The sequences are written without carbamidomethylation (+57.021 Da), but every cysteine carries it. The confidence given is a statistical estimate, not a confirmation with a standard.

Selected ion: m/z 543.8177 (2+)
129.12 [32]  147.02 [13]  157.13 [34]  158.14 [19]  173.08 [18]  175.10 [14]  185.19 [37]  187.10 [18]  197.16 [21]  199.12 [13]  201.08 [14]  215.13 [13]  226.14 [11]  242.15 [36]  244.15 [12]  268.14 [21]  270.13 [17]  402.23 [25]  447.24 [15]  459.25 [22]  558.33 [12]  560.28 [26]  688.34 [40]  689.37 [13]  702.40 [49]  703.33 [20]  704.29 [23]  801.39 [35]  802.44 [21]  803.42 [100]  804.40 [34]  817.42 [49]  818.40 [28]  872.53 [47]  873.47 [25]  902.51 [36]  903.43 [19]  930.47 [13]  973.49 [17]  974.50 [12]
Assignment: ALVTGSGVGIGR
Match confidence: 0.98
Molecular formula: C46H83N15O15
Monoisotopic mass: 1085.6193 Da
Precursor mass error: +1.4 ppm
Matched intensity: 38%
Bond coverage: 6 of 11
From protein: Short-chain dehydrogenase/reductase SDR (Tery_0698, Q118E1)
Residues: 5-16
Organism: Trichodesmium erythraeum
Interpreted peaks: 175.10 = y1, 402.23 = y4, 558.33 = y6, 702.40 = y8, 803.42 = y9, 902.51 = y10, 185.19 = b2, 215.13 = y2-NH3, 157.13 = a2 or y1-H2O, 703.33 = y8+i, 804.40 = y9+i, 903.43 = y10+i

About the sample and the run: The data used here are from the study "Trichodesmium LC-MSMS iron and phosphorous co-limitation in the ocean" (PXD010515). Sample origin: Trichodesmium erythraeum IMS101. Conditions of this sample: strain: IMS101. Protease for the digest: trypsin. Measurements were performed with Orbitrap Fusion as the instrument. Expect fragment mass errors of up to 0.5 m/z.